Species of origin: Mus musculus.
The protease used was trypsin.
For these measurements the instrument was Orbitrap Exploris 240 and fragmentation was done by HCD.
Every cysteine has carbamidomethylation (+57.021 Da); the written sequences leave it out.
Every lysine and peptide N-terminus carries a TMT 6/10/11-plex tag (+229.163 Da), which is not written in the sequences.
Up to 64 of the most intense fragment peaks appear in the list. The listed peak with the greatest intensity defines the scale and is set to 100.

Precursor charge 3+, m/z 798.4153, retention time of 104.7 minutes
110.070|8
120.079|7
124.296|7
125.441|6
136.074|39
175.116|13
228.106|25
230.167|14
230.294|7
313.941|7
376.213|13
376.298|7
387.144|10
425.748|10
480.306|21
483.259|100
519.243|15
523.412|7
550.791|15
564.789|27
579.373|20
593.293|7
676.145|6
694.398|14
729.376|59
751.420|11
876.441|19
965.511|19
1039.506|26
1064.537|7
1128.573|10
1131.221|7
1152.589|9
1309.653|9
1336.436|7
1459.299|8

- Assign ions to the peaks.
  y1 at 175.116, y4 at 519.243, y6 at 729.376, y7 at 876.441, y8 at 1039.506, y9 at 1152.589, b2 at 480.306, b3 at 579.373, b4 at 694.398, b5 at 751.420, b5++ at 376.213, b6++ at 425.748, b7 at 965.511, b7++ at 483.259, b8 at 1128.573, b8++ at 564.789, internal-N(+0.98)GVD at 387.144, immonium H at 110.070, immonium F at 120.079, immonium Y at 136.074, whole tag at 230.167

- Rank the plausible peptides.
  IHVN(+0.98)GVDYLIYFPITQDR
P(correct): 99%